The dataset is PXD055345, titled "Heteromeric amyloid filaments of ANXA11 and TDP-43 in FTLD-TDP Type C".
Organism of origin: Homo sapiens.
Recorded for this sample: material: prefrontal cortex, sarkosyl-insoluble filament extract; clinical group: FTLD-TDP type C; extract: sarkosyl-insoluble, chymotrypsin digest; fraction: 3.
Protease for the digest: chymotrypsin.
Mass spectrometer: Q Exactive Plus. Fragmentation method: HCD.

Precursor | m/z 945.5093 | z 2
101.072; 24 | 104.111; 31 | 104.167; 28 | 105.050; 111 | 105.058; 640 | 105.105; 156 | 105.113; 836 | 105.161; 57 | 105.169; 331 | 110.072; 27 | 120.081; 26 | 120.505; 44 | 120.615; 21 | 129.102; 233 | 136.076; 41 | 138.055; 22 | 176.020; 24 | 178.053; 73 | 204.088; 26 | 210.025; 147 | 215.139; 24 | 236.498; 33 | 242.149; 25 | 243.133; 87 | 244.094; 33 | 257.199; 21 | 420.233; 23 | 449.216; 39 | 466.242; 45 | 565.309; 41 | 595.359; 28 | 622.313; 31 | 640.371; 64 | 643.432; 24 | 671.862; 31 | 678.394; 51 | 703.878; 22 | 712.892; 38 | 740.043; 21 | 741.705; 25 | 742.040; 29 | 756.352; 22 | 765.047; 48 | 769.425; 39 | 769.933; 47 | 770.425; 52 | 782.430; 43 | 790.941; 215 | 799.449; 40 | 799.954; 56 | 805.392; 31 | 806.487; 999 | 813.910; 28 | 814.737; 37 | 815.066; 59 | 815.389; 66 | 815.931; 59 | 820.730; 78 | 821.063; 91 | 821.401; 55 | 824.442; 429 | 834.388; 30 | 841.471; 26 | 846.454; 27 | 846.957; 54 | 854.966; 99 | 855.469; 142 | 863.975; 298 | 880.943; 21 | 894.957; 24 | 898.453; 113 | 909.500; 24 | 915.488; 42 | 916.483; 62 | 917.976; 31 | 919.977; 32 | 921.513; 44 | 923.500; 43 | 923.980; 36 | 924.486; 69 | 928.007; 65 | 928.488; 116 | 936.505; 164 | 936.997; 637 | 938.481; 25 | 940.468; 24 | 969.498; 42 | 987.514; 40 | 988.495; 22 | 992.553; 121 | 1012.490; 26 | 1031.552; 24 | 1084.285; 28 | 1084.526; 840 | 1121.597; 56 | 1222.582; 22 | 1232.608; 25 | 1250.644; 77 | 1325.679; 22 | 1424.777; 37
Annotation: 466.242 y3 | 565.309 y4 | 678.394 y5 | 806.487 y6 | 921.513 y7 | 992.553 y8 | 1121.597 y9 | 1250.644 y10 | 703.878 y11++ | 824.442 y13++ | 243.133 b2 | 640.371 b5 | 769.425 b6 | 898.453 b7 | 969.498 b8 | 1084.526 b9 | 1424.777 b12 | 712.892 b12++ | 790.941 b13++ | 854.966 b14++ | 449.216 y3-NH3 | 815.931 y13-NH3++ | 782.430 b13-NH3++ | 846.454 b14-NH3++ | 215.139 a2 | 936.505 precursor-H2O++ | 936.997 precursor-NH3++ | 242.149 int. LQ | 101.072 imm Q | 136.076 imm Y | 846.957 b14-NH3++ 13C | 855.469 b14++ 13C
Candidates:
- IELQREEADKLVRQY 0.99
Elemental formula: C82H136N24O27
Monoisotopic mass: 1889.0007 Da
Precursor error: +1.8 ppm
Intensity explained: 49%
Bond coverage: 12 of 14
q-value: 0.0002
Protein: Heterogeneous nuclear ribonucleoprotein U-like protein 1 (HNRNPUL1, Q9BUJ2)
Protein positions: 580-594
Organism: Homo sapiens
Precursor neutral mass: 1889.004 Da
Residues the ladder does not order: I1-E2, L3-Q4